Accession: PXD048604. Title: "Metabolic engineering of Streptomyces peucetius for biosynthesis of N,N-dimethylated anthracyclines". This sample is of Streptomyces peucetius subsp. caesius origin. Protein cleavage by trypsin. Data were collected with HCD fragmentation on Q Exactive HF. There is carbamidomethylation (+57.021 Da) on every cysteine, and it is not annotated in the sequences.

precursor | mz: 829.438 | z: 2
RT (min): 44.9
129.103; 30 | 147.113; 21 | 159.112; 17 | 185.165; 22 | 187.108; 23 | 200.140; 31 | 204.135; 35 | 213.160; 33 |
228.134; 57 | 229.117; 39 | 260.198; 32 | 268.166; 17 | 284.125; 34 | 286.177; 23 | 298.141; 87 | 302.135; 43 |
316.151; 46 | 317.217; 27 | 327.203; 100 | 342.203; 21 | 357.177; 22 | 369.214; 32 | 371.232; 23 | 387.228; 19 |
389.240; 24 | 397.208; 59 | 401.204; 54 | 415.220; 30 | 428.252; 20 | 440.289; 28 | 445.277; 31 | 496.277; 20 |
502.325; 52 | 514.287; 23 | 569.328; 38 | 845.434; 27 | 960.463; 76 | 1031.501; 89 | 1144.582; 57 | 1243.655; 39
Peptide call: IDSVVLAN[+0.9840]GDEVQIGK
Chance of being right: 99%
Other contenders: n/a
Chemical formula: C71H120N18O27
Calculated mass: 1656.8570 Da
Explained intensity: 74%
Bonds covered: 11 of 15
Protein match: FHA domain-containing protein (OGH68_05580, A0ABY6IL14)
Protein's organism: Streptomyces peucetius
Stretches of unproven order: I1-D2, G9-V12
Peak identities: y1 147.113; y2 204.135; y3 317.217; y4 445.277; y8 845.434; y9 960.463; y10 1031.501; y11 1144.582; y12 1243.655; b2 229.117; b3 316.151; b4 415.220; b5 514.287; y1-H2O 129.103; y2-NH3 187.108; y4-NH3 428.252; b3-H2O 298.141; b4-H2O 397.208; b5-H2O 496.277; int. VL-CO 185.165; int. VQ-CO 200.140; int. VL 213.160; int. VQ 228.134; int. SVV-H2O 268.166; int. DSV-H2O 284.125; int. SVV 286.177; int. DSV 302.135; int. EVQ 357.177; int. DSVV 401.204